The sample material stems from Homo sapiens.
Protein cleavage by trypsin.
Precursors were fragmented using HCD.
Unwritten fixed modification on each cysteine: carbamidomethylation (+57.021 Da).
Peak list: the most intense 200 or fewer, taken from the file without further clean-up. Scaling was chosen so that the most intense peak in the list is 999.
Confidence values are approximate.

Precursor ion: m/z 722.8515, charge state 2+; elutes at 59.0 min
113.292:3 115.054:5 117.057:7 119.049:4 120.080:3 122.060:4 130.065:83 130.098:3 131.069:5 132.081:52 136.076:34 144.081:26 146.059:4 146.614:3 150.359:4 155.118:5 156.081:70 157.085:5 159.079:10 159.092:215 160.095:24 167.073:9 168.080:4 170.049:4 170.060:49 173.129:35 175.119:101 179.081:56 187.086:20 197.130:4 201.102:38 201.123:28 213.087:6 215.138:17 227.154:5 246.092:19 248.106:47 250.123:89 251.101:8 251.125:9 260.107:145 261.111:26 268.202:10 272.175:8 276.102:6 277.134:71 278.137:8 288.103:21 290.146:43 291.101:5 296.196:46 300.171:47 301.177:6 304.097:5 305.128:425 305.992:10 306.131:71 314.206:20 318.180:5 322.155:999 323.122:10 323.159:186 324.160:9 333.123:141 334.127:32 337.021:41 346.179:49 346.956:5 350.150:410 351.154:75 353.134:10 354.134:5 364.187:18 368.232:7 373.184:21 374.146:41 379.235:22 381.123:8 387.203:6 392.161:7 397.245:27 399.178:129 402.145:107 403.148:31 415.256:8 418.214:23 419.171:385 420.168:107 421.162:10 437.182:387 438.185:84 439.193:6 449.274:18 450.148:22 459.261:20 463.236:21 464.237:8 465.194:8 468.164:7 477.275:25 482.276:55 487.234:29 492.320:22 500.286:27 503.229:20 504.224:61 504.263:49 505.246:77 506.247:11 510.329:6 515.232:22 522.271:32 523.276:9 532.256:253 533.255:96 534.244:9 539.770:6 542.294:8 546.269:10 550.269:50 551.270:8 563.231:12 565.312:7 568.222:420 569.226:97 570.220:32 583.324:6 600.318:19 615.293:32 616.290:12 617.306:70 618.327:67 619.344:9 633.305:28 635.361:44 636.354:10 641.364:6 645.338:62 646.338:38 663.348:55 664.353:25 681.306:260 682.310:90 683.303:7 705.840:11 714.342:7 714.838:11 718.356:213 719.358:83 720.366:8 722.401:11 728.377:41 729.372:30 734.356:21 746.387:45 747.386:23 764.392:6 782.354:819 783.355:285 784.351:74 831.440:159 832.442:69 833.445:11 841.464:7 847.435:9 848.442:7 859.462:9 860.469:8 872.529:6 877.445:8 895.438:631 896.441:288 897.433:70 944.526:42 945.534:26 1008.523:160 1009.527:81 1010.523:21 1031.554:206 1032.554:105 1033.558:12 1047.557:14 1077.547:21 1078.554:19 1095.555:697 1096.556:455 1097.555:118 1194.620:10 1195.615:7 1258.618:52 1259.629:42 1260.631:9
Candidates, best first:
1. WYSIITIM[Oxidation]MDR (prob. 0.98)
Calculated mass: 1443.6890 Da
Precursor error: -0.4 ppm
Explained intensity: 74%
Protein match: Folliculin (FLCN, Q8NFG4)
Protein positions: 169-179
Precursor neutral mass: 1443.688 Da
Order taken from the database: M8-M9
Fragment annotation:
322.16,a2
782.35,y6
1095.56,y9
895.44,y7
1096.56,y9 isotope
568.22,y4
350.15,b2
437.18,b3
419.17,b3-18
896.44,y7 isotope
783.36,y6 isotope
681.31,y5
532.26,b4-18
159.09,Imm-W
718.36,y6-64
1031.55,y9-64
323.16,a2 isotope
1008.52,y8
831.44,y7-64
1097.56,y9 2nd isotope
1032.55,y9-64 isotope
175.12,y1
569.23,y4 isotope
533.26,b4-18 isotope
682.31,y5 isotope
438.19,b3 isotope
719.36,y6-64 isotope
1009.53,y8 isotope
351.15,b2 isotope
617.31,y5-64
832.44,y7-64 isotope
645.34,b5-18
504.22,y4-64
663.35,b5
1258.62,y10
550.27,b4
346.18,internal YSI-18
296.20,internal SII-18
746.39,b6-18
290.15,y2
944.53,y8-64
1259.63,y10 isotope
646.34,b5-18 isotope
173.13,internal SI-28
136.08,Imm-Y
522.27,a4
201.12,internal SI
945.53,y8-64 isotope
477.28,internal YSII
664.35,b5 isotope
160.10,Imm-W isotope
747.39,b6-18 isotope
1010.52,y8 2nd isotope
1077.55,y9-18
314.21,internal SII
1078.55,y9-18 isotope
364.19,internal YSI
215.14,internal IT
1033.56,y9-64 2nd isotope
714.84,precursor-17^2+ isotope
833.45,y7-64 2nd isotope
1194.62,y10-64
324.16,a2 2nd isotope
523.28,a4 isotope
1260.63,y10 2nd isotope
720.37,y6-64 2nd isotope
251.10,internal YS
415.26,internal SIIT
551.27,b4 isotope
714.34,precursor-17^2+
1195.62,y10-64 isotope
539.77,y9-17^2+
764.39,b6
439.19,b3 2nd isotope
197.13,internal IT-18